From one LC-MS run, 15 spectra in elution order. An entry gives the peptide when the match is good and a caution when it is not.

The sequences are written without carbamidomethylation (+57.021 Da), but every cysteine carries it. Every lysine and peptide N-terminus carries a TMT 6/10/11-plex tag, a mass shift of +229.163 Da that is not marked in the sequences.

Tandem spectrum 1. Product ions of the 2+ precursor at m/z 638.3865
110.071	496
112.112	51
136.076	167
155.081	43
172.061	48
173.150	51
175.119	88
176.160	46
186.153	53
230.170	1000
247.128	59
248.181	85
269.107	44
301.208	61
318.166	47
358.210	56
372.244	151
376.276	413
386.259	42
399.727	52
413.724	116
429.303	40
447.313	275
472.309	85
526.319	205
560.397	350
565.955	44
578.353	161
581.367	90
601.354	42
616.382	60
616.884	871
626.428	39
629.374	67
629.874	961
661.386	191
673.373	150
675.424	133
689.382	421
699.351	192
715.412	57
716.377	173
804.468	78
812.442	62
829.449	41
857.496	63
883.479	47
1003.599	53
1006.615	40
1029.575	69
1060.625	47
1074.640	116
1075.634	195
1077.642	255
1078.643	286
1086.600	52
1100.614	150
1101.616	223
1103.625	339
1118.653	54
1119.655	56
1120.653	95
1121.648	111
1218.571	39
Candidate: QNTE[+14.0157]LAK (tentative, 50%)
Fragment annotation: 376.28 [y1]; 447.31 [y2]; 560.40 [y3]; 716.38 [b4]; 429.30 [y2-H2O]; 699.35 [b4-NH3]; 812.44 [b5-NH3]; 883.48 [b6-NH3]; 629.87 [p-NH3++]; 230.17 [intact tag]

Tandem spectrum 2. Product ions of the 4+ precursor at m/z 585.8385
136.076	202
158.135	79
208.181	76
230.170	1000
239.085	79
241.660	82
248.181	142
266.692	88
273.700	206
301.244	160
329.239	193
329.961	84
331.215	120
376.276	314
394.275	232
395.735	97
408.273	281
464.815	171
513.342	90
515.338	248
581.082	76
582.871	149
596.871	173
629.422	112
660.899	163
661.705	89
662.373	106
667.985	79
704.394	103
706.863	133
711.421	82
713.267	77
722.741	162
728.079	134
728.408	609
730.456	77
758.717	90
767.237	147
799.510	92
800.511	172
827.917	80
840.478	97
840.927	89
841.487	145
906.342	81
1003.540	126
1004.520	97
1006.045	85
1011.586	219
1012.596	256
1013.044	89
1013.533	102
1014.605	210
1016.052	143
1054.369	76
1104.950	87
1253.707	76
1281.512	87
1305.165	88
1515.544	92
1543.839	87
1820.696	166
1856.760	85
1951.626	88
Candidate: VKELTYQTEED[+14.0157]RK (speculative, 35%); else VKELTYQTEEDR[+14.0157]K (speculative, 25%); else VKELTYQTEE[+14.0157]DRK (speculative, 25%)
Fragment annotation (first sequence): 376.28 [y1]; 266.69 [y2++]; 331.22 [y3++]; 395.74 [y4++]; 706.86 [y9++]; 329.24 [b1]; 408.27 [b3++]; 464.82 [b4++]; 515.34 [b5++]; 596.87 [b6++]; 660.90 [b7++]; 711.42 [b8++]; 301.24 [a1]; 136.08 [immonium Y]; 230.17 [intact tag]

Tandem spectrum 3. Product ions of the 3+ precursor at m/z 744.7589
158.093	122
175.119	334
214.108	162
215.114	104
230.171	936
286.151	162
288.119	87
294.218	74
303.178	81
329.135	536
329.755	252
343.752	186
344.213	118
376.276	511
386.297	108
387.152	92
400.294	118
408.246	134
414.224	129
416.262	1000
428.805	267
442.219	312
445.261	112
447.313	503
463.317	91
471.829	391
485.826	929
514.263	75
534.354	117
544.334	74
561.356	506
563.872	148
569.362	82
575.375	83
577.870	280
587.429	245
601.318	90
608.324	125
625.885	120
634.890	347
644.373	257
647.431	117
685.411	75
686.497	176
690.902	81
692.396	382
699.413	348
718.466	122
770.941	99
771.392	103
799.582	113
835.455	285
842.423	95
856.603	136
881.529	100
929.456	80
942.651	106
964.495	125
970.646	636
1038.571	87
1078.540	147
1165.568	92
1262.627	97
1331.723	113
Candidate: KVLGNPSNEE[+14.0157]MNAK (good, 90%)
Fragment annotation: 376.28 [y1]; 447.31 [y2]; 561.36 [y3]; 692.40 [y4]; 835.46 [y5]; 964.50 [y6]; 1078.54 [y7]; 1165.57 [y8]; 1262.63 [y9]; 587.43 [b1]; 294.22 [b1++]; 686.50 [b2]; 343.75 [b2++]; 799.58 [b3]; 400.29 [b3++]; 856.60 [b4]; 428.81 [b4++]; 970.65 [b5]; 485.83 [b5++]; 534.35 [b6++]; 577.87 [b7++]; 634.89 [b8++]; 699.41 [b9++]; 770.94 [b10++]; 544.33 [y3-NH3]; 569.36 [b7-NH3++]; 625.89 [b8-H2O++]; 690.90 [b9-NH3++]; 942.65 [a5]; 387.15 [internal-NEE[+14.0157]]; 230.17 [intact tag]

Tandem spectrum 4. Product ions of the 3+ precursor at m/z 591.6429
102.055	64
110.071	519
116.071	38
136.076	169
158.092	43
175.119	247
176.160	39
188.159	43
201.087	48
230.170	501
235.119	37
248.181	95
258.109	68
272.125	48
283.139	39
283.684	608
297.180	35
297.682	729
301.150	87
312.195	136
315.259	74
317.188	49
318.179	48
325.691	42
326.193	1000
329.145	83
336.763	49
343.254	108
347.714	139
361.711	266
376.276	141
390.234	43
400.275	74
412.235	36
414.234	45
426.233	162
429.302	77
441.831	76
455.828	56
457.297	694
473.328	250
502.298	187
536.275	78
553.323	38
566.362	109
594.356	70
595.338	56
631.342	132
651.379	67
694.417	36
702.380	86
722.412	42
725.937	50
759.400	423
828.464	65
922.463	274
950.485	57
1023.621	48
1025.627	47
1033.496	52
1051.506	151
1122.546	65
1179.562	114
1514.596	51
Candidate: unassigned

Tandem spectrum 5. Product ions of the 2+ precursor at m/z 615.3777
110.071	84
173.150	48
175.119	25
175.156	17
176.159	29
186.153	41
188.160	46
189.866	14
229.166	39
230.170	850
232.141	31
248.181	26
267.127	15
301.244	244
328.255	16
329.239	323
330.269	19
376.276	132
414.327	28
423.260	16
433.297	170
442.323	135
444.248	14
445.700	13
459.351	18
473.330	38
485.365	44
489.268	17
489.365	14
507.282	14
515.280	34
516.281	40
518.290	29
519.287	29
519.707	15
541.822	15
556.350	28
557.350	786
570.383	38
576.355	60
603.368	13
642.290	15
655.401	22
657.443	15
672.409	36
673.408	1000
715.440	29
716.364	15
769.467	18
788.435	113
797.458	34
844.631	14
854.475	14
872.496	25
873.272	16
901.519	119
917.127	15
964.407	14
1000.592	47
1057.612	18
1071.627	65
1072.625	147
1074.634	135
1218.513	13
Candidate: VLDPE[+14.0157]GK (good, 90%)
Fragment annotation: 376.28 [y1]; 433.30 [y2]; 576.36 [y3]; 673.41 [y4]; 788.44 [y5]; 901.52 [y6]; 329.24 [b1]; 442.32 [b2]; 557.35 [b3]; 797.46 [b5]; 854.48 [b6]; 655.40 [y4-H2O]; 301.24 [a1]; 414.33 [a2]; 769.47 [a5]; 230.17 [intact tag]

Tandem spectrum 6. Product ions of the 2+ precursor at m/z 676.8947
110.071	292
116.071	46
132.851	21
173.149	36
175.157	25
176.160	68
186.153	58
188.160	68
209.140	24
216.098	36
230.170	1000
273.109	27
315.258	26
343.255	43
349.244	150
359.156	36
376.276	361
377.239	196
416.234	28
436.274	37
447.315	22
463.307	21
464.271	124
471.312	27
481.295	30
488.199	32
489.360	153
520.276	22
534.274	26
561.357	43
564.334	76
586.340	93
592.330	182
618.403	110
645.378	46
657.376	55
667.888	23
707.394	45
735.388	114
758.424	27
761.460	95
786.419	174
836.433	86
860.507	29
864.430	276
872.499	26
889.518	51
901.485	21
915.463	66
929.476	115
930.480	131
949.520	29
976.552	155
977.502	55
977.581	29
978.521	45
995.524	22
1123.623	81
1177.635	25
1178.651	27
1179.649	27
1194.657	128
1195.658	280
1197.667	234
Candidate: FSQE[+14.0157]EIK (good, 90%)
Fragment annotation: 376.28 [y1]; 489.36 [y2]; 618.40 [y3]; 761.46 [y4]; 889.52 [y5]; 976.55 [y6]; 377.24 [b1]; 464.27 [b2]; 592.33 [b3]; 735.39 [b4]; 864.43 [b5]; 872.50 [y5-NH3]; 349.24 [a1]; 436.27 [a2]; 564.33 [a3]; 707.39 [a4]; 836.43 [a5]; 667.89 [p-H2O++]; 359.16 [internal-SQE[+14.0157]]; 488.20 [internal-SQE[+14.0157]E]; 230.17 [intact tag]

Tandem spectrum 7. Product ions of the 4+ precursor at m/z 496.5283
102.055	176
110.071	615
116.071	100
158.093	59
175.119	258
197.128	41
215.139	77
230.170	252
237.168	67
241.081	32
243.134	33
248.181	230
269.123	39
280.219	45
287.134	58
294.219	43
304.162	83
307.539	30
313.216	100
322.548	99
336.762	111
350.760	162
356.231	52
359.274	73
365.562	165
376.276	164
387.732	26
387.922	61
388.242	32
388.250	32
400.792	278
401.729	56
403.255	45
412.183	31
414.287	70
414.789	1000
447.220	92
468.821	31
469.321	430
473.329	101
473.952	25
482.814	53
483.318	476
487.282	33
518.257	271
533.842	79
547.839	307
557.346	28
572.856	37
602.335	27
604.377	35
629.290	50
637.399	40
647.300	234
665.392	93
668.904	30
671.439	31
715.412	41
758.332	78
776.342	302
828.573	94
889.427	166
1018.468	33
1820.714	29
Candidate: KIQHELEEAE[+14.0157]ER (tentative, 45%); else KLQHELEEAE[+14.0157]ER (tentative, 45%)
Fragment annotation (first sequence): 175.12 [y1]; 304.16 [y2]; 447.22 [y3]; 518.26 [y4]; 647.30 [y5]; 776.34 [y6]; 889.43 [y7]; 1018.47 [y8]; 294.22 [b1++]; 350.76 [b2++]; 828.57 [b3]; 414.79 [b3++]; 483.32 [b4++]; 322.55 [b4+++]; 547.84 [b5++]; 365.56 [b5+++]; 604.38 [b6++]; 403.26 [b6+++]; 668.90 [b7++]; 158.09 [y1-NH3]; 287.13 [y2-NH3]; 629.29 [y5-H2O]; 758.33 [y6-H2O]; 215.14 [internal-EL-CO]; 243.13 [internal-EL]; 102.06 [immonium E]; 110.07 [immonium H]; 230.17 [intact tag]

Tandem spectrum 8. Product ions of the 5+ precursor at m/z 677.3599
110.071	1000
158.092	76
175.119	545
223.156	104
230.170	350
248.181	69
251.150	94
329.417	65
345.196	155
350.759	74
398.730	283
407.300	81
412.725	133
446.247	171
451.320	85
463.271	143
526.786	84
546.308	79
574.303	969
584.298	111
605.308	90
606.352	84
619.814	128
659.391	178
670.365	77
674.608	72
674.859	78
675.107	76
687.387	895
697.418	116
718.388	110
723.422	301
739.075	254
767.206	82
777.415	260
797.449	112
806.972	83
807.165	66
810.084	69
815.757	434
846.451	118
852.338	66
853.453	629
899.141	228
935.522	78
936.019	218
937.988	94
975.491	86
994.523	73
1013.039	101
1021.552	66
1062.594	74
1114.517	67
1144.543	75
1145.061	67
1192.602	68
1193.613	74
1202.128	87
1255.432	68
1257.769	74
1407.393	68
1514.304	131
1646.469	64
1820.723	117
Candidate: DTQLHLDDALRGQEDLKEQLAMVER at M+1 (fair, 75%); else DTQLHLDDALRGQ[+0.9840]EDLKEQLAMVER (speculative, 10%)
Fragment annotation (first sequence): 175.12 [y1]; 605.31 [y5]; 718.39 [y6]; 846.45 [y7]; 975.49 [y8]; 723.42 [y10++]; 937.99 [y14++]; 739.08 [y17+++]; 777.42 [y18+++]; 815.76 [y19+++]; 853.45 [y20+++]; 899.14 [y21+++]; 345.20 [b1]; 446.25 [b2]; 574.30 [b3]; 687.39 [b4]; 412.73 [b5++]; 526.79 [b7++]; 584.30 [b8++]; 619.81 [b9++]; 158.09 [y1-NH3]; 670.37 [b4-NH3]; 546.31 [a3]; 659.39 [a4]; 223.16 [internal-LH-CO]; 251.15 [internal-LH]; 110.07 [immonium H]; 230.17 [intact tag]

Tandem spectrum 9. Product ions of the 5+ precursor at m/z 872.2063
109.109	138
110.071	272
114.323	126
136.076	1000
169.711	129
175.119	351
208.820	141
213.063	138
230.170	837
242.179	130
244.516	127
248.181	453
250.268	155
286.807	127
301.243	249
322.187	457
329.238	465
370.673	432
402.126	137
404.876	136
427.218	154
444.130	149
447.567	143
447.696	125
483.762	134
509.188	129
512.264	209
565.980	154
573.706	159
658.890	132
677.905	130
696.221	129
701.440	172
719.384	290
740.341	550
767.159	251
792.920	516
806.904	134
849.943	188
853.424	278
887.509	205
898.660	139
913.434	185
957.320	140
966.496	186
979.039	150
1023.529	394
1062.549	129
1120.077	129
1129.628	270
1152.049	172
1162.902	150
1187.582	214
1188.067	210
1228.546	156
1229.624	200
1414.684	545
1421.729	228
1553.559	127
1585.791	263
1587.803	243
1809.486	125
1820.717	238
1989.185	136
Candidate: HEEDLLGYYVDCCVAGTNMWEPCNHKPIGYNR at M+1 (tentative, 55%); else HEEDLLGYYVDCCVAGTN[+0.9840]MWEPCNHKPIGYNR (speculative, 20%); else HEEDLLGYYVDCCVAGTNMWEPCN[+0.9840]HKPIGYNR (speculative, 5%)
Fragment annotation (first sequence): 175.12 [y1]; 719.38 [y6]; 792.92 [y11++]; 1152.05 [y17++]; 1187.58 [y18++]; 740.34 [b4]; 370.67 [b4++]; 853.42 [b5]; 427.22 [b5++]; 966.50 [b6]; 483.76 [b6++]; 1023.53 [b7]; 512.26 [b7++]; 509.19 [internal-PCNH]; 110.07 [immonium H]; 136.08 [immonium Y]; 230.17 [intact tag]; 1188.07 [y18++ iso1]

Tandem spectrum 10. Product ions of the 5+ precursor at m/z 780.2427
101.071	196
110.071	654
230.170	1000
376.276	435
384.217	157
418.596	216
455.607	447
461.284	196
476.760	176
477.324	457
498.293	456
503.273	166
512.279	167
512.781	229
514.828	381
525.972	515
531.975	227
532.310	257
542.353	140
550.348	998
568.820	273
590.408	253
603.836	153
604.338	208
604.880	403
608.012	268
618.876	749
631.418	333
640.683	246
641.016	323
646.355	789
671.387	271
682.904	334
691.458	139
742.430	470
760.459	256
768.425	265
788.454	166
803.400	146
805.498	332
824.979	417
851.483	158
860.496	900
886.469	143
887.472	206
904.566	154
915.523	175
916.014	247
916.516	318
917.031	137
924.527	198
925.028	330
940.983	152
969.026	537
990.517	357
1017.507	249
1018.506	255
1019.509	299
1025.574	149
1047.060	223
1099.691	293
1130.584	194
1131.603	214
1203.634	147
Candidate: KALQEAHQQTLDDLQAEE[+14.0157]DKVNTLTK (tentative, 50%); else KALQEAHQQTLDDLQAE[+14.0157]EDKVNTLTK (speculative, 25%); else KALQEAHQQTLDDLQAEED[+14.0157]KVNTLTK (speculative, 15%)
Fragment annotation (first sequence): 376.28 [y1]; 477.32 [y2]; 590.41 [y3]; 691.46 [y4]; 805.50 [y5]; 904.57 [y6]; 631.42 [y7++]; 760.46 [y9++]; 824.98 [y10++]; 860.50 [y11++]; 924.53 [y12++]; 514.83 [b5++]; 1099.69 [b6]; 550.35 [b6++]; 618.88 [b7++]; 682.90 [b8++]; 455.61 [b8+++]; 498.29 [b9+++]; 531.98 [b10+++]; 608.01 [b12+++]; 969.03 [b13++]; 646.36 [b13+++]; 1025.57 [b14++]; 915.52 [y12-H2O++]; 916.01 [y12-NH3++]; 101.07 [immonium Q]; 110.07 [immonium H]; 230.17 [intact tag]; 532.31 [b10+++ iso1]; 916.52 [y12-NH3++ iso1]; 917.03 [y12-NH3++ iso2]; 925.03 [y12++ iso1]

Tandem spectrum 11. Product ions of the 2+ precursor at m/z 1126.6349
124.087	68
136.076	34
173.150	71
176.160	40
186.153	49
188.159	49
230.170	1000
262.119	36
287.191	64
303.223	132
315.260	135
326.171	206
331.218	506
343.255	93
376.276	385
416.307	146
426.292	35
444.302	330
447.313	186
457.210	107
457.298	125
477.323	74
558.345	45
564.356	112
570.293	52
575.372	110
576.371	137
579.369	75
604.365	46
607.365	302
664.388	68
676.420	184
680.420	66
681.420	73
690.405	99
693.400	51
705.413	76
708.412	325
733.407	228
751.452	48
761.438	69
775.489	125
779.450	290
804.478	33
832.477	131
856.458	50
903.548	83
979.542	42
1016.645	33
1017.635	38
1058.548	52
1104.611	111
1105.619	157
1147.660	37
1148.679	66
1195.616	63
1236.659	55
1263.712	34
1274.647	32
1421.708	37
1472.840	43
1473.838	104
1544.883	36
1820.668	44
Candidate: no confident match

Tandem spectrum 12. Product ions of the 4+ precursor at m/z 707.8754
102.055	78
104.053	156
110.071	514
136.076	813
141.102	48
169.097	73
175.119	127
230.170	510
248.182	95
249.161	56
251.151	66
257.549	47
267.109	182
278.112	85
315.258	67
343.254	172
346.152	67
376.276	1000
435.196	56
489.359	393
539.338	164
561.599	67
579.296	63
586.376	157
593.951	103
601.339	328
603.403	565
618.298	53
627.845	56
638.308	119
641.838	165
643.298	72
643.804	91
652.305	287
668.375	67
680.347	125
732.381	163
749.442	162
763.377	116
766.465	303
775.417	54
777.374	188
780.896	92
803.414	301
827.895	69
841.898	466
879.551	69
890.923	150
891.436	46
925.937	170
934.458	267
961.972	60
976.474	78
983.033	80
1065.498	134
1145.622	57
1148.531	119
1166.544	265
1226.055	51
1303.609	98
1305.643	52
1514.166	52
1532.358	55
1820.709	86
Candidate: IE[+14.0157]DMAMMTHLHEPAVLYNLK (fair, 70%); else IED[+14.0157]MAMMTHLHEPAVLYNLK (speculative, 20%)
Fragment annotation (first sequence): 376.28 [y1]; 489.36 [y2]; 603.40 [y3]; 766.47 [y4]; 879.55 [y5]; 343.25 [b1]; 601.34 [b3]; 732.38 [b4]; 803.41 [b5]; 934.46 [b6]; 1065.50 [b7]; 1166.54 [b8]; 1303.61 [b9]; 652.31 [b9++]; 777.37 [b11++]; 841.90 [b12++]; 561.60 [b12+++]; 593.95 [b13+++]; 925.94 [b14++]; 586.38 [y3-NH3]; 749.44 [y4-NH3]; 1148.53 [b8-H2O]; 643.30 [b9-H2O++]; 315.26 [a1]; 775.42 [a5]; 141.10 [internal-PA-CO]; 169.10 [internal-PA]; 251.15 [internal-HL]; 267.11 [internal-HE]; 278.11 [internal-YN]; 435.20 [internal-HEPA]; 102.06 [immonium E]; 104.05 [immonium M]; 110.07 [immonium H]; 136.08 [immonium Y]; 230.17 [intact tag]; 643.80 [b9-H2O++ iso1]

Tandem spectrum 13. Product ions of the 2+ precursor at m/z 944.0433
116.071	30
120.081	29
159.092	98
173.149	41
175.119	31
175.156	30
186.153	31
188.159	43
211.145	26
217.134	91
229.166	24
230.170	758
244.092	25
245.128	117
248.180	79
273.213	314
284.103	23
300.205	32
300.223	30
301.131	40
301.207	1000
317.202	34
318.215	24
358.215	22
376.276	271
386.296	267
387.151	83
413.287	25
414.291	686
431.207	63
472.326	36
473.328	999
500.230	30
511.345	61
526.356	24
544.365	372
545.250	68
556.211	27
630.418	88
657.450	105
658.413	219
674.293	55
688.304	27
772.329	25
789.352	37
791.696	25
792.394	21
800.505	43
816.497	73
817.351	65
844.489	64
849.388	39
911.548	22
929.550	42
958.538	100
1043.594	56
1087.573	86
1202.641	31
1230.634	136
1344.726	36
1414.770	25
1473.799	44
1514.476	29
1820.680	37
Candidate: ALPFWNEE[+14.0157]IAPK (good, 90%)
Fragment annotation: 376.28 [y1]; 473.33 [y2]; 544.37 [y3]; 657.45 [y4]; 800.51 [y5]; 929.55 [y6]; 1043.59 [y7]; 1473.80 [y10]; 301.21 [b1]; 414.29 [b2]; 511.35 [b3]; 658.41 [b4]; 844.49 [b5]; 958.54 [b6]; 1087.57 [b7]; 1230.63 [b8]; 526.36 [y3-H2O]; 911.55 [y6-H2O]; 273.21 [a1]; 386.30 [a2]; 630.42 [a4]; 816.50 [a5]; 1202.64 [a8]; 211.15 [internal-LP]; 217.13 [internal-PF-CO]; 244.09 [internal-NE]; 245.13 [internal-PF]; 301.13 [internal-WN]; 358.22 [internal-LPF]; 387.15 [internal-NEE[+14.0157]]; 431.21 [internal-PFW]; 500.23 [internal-NEE[+14.0157]I]; 545.25 [internal-PFWN]; 674.29 [internal-PFWNE]; 817.35 [internal-PFWNEE[+14.0157]]; 120.08 [immonium F]; 159.09 [immonium W]; 230.17 [intact tag]

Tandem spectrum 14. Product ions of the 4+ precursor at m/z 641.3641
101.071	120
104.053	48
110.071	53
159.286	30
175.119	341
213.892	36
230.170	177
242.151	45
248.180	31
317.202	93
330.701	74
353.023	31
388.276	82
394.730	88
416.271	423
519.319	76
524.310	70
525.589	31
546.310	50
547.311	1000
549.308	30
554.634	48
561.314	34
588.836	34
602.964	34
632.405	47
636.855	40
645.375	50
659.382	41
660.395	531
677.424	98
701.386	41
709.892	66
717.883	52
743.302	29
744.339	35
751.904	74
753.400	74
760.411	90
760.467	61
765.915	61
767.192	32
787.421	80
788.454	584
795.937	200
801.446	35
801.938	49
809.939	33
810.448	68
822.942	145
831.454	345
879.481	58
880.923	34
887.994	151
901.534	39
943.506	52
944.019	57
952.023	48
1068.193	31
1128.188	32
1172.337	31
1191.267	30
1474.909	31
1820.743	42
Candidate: SVMLQIAATELEKEE[+14.0157]SRR (fair, 75%); else SVMLQIAATELEKEESR[+14.0157]R (speculative, 10%)
Fragment annotation (first sequence): 175.12 [y1]; 561.31 [y4]; 524.31 [y6++]; 588.84 [y7++]; 645.38 [y8++]; 709.89 [y9++]; 760.41 [y10++]; 795.94 [y11++]; 831.45 [y12++]; 554.63 [y12+++]; 887.99 [y13++]; 952.02 [y14++]; 317.20 [b1]; 416.27 [b2]; 547.31 [b3]; 660.40 [b4]; 788.45 [b5]; 901.53 [b6]; 701.39 [y9-NH3++]; 751.90 [y10-NH3++]; 787.42 [y11-NH3++]; 822.94 [y12-NH3++]; 879.48 [y13-NH3++]; 943.51 [y14-NH3++]; 388.28 [a2]; 519.32 [a3]; 632.41 [a4]; 760.47 [a5]; 636.86 [p-H2O++++]; 242.15 [internal-LQ]; 101.07 [immonium Q]; 104.05 [immonium M]; 230.17 [intact tag]; 944.02 [y14-NH3++ iso1]

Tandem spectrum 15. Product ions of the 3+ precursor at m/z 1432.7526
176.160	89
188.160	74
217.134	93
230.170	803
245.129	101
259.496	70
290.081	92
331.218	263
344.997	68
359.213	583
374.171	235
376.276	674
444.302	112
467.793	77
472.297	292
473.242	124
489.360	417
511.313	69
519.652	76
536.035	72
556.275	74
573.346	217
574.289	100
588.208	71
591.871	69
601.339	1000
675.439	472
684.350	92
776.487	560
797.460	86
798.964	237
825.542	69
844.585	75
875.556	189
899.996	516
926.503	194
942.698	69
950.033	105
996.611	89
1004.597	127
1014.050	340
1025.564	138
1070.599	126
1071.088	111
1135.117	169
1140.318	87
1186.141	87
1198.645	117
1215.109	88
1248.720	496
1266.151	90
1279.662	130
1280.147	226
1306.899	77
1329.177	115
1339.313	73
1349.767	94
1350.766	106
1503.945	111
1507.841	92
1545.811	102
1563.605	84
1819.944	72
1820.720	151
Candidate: ELEPVEVVKDSDVELECEVMGTTPFEVTWLK at M+1 (firm, 99%)
Fragment annotation: 376.28 [y1]; 489.36 [y2]; 675.44 [y3]; 776.49 [y4]; 875.56 [y5]; 1004.60 [y6]; 1248.72 [y8]; 1349.77 [y9]; 1507.84 [y11]; 359.21 [b1]; 472.30 [b2]; 601.34 [b3]; 797.46 [b5]; 926.50 [b6]; 1025.56 [b7]; 798.96 [b10++]; 900.00 [b12++]; 1014.05 [b14++]; 1070.60 [b15++]; 1135.12 [b16++]; 1279.66 [b18++]; 1329.18 [b19++]; 331.22 [a1]; 444.30 [a2]; 573.35 [a3]; 217.13 [internal-PF-CO]; 245.13 [internal-PF]; 290.08 [internal-EC]; 374.17 [internal-PFE]; 473.24 [internal-PFEV]; 574.29 [internal-PFEVT]; 230.17 [intact tag]; 1071.09 [b15++ iso1]; 1280.15 [b18++ iso1]; 1350.77 [y9 iso1]

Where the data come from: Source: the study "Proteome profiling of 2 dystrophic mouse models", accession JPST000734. Origin (species): Mus musculus. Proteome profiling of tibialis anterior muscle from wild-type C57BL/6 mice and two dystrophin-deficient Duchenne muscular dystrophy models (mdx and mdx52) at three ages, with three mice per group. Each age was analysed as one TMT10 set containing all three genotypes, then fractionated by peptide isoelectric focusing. Sample conditions: strain: C57BL/6 background; material: tibialis anterior muscle; health: mixed: healthy and Duchenne muscular dystrophy models; time: 16 weeks of age; multiplexed genotypes: wild type, mdx, mdx52 (3 mice each). Protein cleavage by trypsin. The peptide ions were fragmented by HCD; the mass spectrometer was Q Exactive.